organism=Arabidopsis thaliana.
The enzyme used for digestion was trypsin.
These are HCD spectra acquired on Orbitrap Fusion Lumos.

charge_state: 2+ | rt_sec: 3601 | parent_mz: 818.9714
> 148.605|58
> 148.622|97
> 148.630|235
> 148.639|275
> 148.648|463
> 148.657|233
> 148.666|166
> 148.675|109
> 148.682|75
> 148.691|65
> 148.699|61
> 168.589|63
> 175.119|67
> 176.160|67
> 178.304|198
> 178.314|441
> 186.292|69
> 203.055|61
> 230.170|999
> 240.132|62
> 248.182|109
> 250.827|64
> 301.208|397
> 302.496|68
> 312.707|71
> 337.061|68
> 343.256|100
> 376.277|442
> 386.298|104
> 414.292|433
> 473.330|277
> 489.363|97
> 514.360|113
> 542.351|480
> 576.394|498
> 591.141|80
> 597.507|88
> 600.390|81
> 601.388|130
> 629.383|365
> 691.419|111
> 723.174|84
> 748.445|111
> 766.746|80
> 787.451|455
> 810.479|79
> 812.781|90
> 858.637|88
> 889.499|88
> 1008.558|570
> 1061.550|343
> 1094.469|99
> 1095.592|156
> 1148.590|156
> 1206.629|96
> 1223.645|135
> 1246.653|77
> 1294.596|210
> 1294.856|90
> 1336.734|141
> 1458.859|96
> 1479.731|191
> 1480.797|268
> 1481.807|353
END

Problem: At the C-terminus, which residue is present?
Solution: Lysine (K).

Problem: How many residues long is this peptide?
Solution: 11 residues in total.

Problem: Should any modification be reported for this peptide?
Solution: Yes. On the peptide: a TMT 6/10/11-plex tag on the N-terminus and a TMT 6/10/11-plex tag on K11.

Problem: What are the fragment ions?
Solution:
376.277  y(1) +K[TMT6plex]
489.363  y(2) +L
576.394  y(3) +S
691.419  y(4) +D
748.445  y(5) +G
1008.558  y(7) +PY
1095.592  y(8) +S
1223.645  y(9) +Q
1336.734  y(10) +L
301.208  b(1) +[TMT6plex]-A
414.292  b(2) +L
542.351  b(3) +Q
629.383  b(4) +S
889.499  b(6) +PY
1061.550  b(8) +GD
1148.590  b(9) +S
1206.629  y(9)-17
386.298  a(2)
514.360  a(3)
601.388  a(4)
230.170  whole tag

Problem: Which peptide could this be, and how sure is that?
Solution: {"[TMT6plex]-ALQSPYGDSLK[TMT6plex]": "high"}